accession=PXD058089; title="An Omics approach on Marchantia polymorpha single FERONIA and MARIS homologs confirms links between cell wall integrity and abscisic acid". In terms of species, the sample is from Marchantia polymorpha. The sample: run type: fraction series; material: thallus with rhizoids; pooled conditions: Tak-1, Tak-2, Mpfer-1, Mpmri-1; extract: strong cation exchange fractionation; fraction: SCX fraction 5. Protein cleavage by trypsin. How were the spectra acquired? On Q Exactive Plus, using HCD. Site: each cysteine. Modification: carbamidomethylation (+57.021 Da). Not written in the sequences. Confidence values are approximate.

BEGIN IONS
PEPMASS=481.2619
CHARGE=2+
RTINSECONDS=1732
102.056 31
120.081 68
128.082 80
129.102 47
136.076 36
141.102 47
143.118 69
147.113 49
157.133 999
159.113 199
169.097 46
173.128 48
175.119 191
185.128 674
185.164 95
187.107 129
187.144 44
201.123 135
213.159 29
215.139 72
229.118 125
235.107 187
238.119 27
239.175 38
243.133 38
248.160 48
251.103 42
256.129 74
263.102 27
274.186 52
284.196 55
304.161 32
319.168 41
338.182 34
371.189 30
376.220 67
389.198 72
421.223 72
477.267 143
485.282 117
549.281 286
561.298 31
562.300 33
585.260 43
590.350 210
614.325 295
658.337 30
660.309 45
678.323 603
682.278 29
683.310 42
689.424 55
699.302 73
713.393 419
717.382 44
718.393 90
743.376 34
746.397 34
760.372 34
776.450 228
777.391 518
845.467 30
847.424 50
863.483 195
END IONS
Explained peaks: immonium E at 102.056, a2 at 157.133, y1 at 175.119, b2 at 185.128, LV-28 internal at 185.164, VE-28 internal at 201.123, LV internal at 213.159, VE internal at 229.118, y2 at 274.186, b3 at 284.196, y6^2+ at 389.198, y3 at 421.223, y4-64 at 485.282, y4 at 549.281, y5-64 at 614.325, y5-18 at 660.309, y5 at 678.323, y6-64 at 713.393, y6-17 at 760.372, y6 at 777.391
Sequence: ALVEQM(ox)VR, confident
Theoretical neutral mass: 960.5063 Da
Explained intensity: 62%
Cleavages seen: 6 of 7
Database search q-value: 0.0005
Protein: N-acetyltransferase domain-containing protein (Mp_5g22230, A0AAF6BL21)
Protein's organism: Marchantia polymorpha
Measured neutral mass: 960.509 Da
Residues whose order the peaks leave open: A1-L2
Probably co-isolated: VSSVITGATK, 2+, precursor 481.78. Ions: y1 at 147.113, b2 at 187.107, y2 at 248.160, y4 at 376.220, y5 at 477.267, y6 at 590.350, y8 at 776.450, y9 at 863.483